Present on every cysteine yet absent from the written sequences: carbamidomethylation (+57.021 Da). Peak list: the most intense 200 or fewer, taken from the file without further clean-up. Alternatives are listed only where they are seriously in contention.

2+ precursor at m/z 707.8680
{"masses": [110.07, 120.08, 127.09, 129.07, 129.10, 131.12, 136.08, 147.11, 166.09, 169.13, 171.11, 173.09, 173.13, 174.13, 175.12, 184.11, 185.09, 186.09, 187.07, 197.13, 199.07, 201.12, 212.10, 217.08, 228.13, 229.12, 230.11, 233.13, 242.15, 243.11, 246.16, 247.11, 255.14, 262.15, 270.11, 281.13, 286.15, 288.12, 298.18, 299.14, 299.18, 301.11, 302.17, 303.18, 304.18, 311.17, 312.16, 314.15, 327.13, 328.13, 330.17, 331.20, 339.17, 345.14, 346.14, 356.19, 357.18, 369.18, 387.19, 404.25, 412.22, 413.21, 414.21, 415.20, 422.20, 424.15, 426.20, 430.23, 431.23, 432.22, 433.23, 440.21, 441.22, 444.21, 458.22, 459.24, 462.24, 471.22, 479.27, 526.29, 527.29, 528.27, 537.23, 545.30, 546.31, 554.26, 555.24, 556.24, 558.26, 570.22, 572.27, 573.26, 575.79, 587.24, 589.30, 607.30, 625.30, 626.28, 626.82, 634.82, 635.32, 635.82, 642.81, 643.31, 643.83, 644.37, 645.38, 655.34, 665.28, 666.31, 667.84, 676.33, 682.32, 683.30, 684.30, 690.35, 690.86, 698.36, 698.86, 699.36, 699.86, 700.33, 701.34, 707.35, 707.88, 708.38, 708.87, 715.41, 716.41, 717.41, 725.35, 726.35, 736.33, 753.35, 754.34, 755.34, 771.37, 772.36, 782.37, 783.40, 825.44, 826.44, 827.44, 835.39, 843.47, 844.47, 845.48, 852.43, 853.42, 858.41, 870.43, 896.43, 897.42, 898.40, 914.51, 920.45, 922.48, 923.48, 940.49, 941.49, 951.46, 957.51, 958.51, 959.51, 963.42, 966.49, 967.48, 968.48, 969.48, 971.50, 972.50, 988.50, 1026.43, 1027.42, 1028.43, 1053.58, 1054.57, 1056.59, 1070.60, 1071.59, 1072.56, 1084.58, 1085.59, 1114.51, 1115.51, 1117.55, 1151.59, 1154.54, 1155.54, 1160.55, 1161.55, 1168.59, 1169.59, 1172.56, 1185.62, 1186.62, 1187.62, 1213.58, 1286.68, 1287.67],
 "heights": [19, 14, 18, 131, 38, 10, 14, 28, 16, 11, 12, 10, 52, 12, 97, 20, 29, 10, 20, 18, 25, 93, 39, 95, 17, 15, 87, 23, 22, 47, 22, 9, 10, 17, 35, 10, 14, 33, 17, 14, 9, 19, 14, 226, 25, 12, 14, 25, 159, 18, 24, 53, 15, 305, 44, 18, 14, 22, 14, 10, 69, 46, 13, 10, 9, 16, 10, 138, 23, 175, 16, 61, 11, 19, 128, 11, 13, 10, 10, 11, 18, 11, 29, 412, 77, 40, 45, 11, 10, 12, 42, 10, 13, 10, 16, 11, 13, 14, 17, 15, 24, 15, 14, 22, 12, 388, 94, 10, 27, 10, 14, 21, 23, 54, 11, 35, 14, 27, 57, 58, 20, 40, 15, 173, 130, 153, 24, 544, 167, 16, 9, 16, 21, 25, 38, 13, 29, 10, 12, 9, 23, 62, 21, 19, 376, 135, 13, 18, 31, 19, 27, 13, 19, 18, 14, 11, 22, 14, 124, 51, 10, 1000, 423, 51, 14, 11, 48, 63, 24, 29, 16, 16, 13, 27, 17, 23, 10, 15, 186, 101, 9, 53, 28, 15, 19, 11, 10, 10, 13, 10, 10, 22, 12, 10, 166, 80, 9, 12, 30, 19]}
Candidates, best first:
- GATDINQAVLEGAR, 0.99
Modified residues: none | Formula: C58H99N19O22 | Theoretical neutral mass: 1413.7212 Da | Matched intensity: 75% | Bonds covered: 12 of 13 | Residues the ladder does not order: G1-A2
Fragment matches:
175.12: y1
246.16: y2
303.18: y3
432.22: y4
545.30: y5
644.37: y6
715.41: y7
843.47: y8
957.51: y9
1070.60: y10
1185.62: y11
1286.68: y12
643.83: y12^2+
129.07: b2
230.11: b3
345.14: b4
458.22: b5
572.27: b6
700.33: b7
870.43: b9
414.21: y4-H2O
415.20: y4-NH3
527.29: y5-H2O
826.44: y8-NH3
940.49: y9-NH3
1053.58: y10-NH3
1168.59: y11-NH3
635.32: y12-NH3^2+
212.10: b3-H2O
327.13: b4-H2O
440.21: b5-H2O
554.26: b6-H2O
555.24: b6-NH3
682.32: b7-H2O
683.30: b7-NH3
753.35: b8-H2O
754.34: b8-NH3
852.43: b9-H2O
966.49: b10-NH3
430.23: a5
698.86: prec-H2O^2+
699.36: prec-NH3^2+
171.11: internal-AV
173.09: internal-AT
187.07: internal-EG
199.07: internal-TD-H2O
201.12: internal-DI-CO
217.08: internal-TD
228.13: internal-IN
229.12: internal-DI
243.11: internal-NQ
270.11: internal-ATD-H2O
288.12: internal-ATD
312.16: internal-TDI-H2O
314.15: internal-NQA
330.17: internal-TDI
356.19: internal-INQ
444.21: internal-TDIN
471.22: internal-DINQ
304.18: y3 13C
328.13: b4-H2O 13C
346.14: b4 13C
431.23: a5 13C
433.23: y4 13C
546.31: y5 13C
556.24: b6-NH3 13C
635.82: y12-NH3^2+ 13C
645.38: y6 13C
684.30: b7-NH3 13C
699.86: prec-NH3^2+ 13C
701.34: b7 13C
716.41: y7 13C
717.41: y7 13C2
755.34: b8-NH3 13C
827.44: y8-NH3 13C
844.47: y8 13C
845.48: y8 13C2
941.49: y9-NH3 13C
958.51: y9 13C
959.51: y9 13C2
1071.59: y10 13C
1169.59: y11-NH3 13C
1186.62: y11 13C
1187.62: y11 13C2
1287.67: y12 13C

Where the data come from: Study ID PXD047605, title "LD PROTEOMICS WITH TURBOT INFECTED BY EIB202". Species of origin: Scophthalmus maximus. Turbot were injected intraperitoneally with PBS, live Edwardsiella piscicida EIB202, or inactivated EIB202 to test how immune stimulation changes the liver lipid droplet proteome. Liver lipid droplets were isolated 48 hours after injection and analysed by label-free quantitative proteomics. Enzymatic digestion was performed using trypsin. Note that the data were acquired on Q Exactive HF with HCD fragmentation.